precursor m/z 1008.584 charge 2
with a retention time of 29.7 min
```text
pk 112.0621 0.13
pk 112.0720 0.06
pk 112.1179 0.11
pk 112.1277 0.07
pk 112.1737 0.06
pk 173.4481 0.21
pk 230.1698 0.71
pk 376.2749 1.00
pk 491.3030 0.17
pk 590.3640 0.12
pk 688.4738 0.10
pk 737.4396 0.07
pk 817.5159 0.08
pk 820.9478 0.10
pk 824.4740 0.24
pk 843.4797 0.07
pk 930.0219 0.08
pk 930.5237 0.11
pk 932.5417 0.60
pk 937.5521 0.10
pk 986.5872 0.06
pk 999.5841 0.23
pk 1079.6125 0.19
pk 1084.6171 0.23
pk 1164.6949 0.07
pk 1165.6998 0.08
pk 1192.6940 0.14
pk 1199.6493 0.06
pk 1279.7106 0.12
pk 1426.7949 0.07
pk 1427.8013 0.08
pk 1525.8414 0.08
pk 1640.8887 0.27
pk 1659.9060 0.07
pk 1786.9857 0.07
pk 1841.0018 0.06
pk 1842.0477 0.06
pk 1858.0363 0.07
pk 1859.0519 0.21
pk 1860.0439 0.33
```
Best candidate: [TMT6plex]-TK[TMT6plex]EDFISFVDK[TMT6plex] (confident)
Modifications: a TMT 6/10/11-plex tag on the N-terminus, a TMT 6/10/11-plex tag on K2 and a TMT 6/10/11-plex tag on K11 | Calculated mass: 2015.1548 Da | Measured neutral mass: 2015.153 Da
Peak identities:
  230.1698 whole tag
  376.2749 y_1
  491.3030 y_2
  590.3640 y_3
  688.4738 b_2
  737.4396 y_4
  817.5159 b_3
  820.9478 b_10^2
  824.4740 y_5
  843.4797 y_10^2
  932.5417 b_4
  937.5521 y_6
  999.5841 precursor-18^2
  1079.6125 b_5
  1084.6171 y_7
  1164.6949 a_6
  1165.6998 a_6 isotope
  1192.6940 b_6
  1199.6493 y_8
  1426.7949 b_8
  1427.8013 b_8 isotope
  1640.8887 b_10

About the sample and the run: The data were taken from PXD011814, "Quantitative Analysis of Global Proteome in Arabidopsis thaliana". The sample comes from Arabidopsis thaliana. Cleavage enzyme: trypsin. Instrument: Q Exactive; fragmentation: HCD.